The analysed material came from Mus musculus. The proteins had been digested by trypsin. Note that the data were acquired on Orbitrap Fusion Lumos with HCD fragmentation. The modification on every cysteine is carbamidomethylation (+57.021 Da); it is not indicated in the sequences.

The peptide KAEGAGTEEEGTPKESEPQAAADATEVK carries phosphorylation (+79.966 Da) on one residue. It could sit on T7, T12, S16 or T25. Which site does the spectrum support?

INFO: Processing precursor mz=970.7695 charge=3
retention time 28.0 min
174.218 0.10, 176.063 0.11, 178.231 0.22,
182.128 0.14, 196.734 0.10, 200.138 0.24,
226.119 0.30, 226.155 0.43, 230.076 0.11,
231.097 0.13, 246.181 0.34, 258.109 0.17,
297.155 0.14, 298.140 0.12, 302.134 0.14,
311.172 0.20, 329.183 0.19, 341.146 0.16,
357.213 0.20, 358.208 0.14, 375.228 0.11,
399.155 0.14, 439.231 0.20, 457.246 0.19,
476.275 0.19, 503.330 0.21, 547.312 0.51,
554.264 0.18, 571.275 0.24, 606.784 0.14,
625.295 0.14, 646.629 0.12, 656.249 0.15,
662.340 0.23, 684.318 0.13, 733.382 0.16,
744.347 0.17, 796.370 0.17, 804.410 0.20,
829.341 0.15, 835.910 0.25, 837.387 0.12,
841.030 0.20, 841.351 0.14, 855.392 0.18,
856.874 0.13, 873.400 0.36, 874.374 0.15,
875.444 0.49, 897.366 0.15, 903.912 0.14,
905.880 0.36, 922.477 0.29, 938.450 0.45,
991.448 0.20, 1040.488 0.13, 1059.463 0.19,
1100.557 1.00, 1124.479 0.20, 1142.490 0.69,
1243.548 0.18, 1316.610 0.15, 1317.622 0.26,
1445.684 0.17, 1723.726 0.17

T12 bears the modification, and the peptide is KAEGAGTEEEGT[Phospho]PKESEPQAAADATEVK. y16^2 at 835.910, y13 at 1316.610 and y14 at 1445.684 will fit T12 but will not fit S16. Fits T12, not T7: b8 at 744.347, b9 at 873.400 and b11 at 1059.463. The fragment evidence, y5 at 547.312, y9 at 875.444 and y11 at 1100.557, agrees with T12 but not with T25.

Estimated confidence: firm, 98%
Annotated peaks: 246.181 (y2) | 375.228 (y3) | 476.275 (y4) | 547.312 (y5) | 662.340 (y6) | 733.382 (y7) | 804.410 (y8) | 875.444 (y9) | 1100.557 (y11) | 1316.610 (y13) | 1445.684 (y14) | 835.910 (y16^2) | 200.138 (b2) | 329.183 (b3) | 457.246 (b5) | 744.347 (b8) | 873.400 (b9) | 1059.463 (b11) | 841.351 (b16^2) | 905.880 (b17^2) | 357.213 (y3-18) | 606.784 (y12-17^2) | 182.128 (b2-18) | 311.172 (b3-18) | 439.231 (b5-18) | 855.392 (b9-18) | 1142.490 (b12-98) | 684.318 (b14-98^2) | 856.874 (b17-98^2) | 897.366 (b17-17^2) | 1040.488 (b21-98^2) | 226.119 (int. PQ) | 226.155 (int. PK) | 231.097 (int. TE) | 258.109 (int. AEG) | 297.155 (int. PQA) | 302.134 (int. ATE) | 571.275 (int. PKESE)